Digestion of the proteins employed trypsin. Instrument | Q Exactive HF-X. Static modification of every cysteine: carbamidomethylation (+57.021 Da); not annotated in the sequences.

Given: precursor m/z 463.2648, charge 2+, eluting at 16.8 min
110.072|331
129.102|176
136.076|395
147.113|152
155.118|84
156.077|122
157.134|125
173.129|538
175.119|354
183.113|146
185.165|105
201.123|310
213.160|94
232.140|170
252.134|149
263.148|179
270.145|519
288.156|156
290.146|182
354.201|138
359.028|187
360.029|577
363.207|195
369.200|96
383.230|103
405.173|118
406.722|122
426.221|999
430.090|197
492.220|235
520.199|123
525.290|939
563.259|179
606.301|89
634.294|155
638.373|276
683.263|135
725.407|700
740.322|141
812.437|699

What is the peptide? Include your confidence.
LSSLVGHGR, almost certain

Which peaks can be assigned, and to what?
[(426.221, "y4"), (525.290, "y5"), (725.407, "y7"), (812.437, "y8"), (173.129, "a2"), (270.145, "b3-H2O"), (175.119, "y1"), (110.072, "imm(H)"), (201.123, "b2"), (638.373, "y6"), (363.207, "y7++"), (263.148, "y5++"), (232.140, "y2"), (288.156, "b3"), (183.113, "b2-H2O"), (354.201, "y7-H2O++"), (406.722, "y8++"), (185.165, "LV-CO internal"), (383.230, "b4-H2O"), (369.200, "y3"), (213.160, "LV internal")]

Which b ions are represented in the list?
b2 and b3.

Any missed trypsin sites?
The peptide contains none.

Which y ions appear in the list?
y1, y2, y3, y4, y5, y6, y7 and y8.

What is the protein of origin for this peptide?
Probable enoyl-CoA hydratase EchA6 (echA6, P9WNP1, Mycobacterium tuberculosis), residues 138 to 146.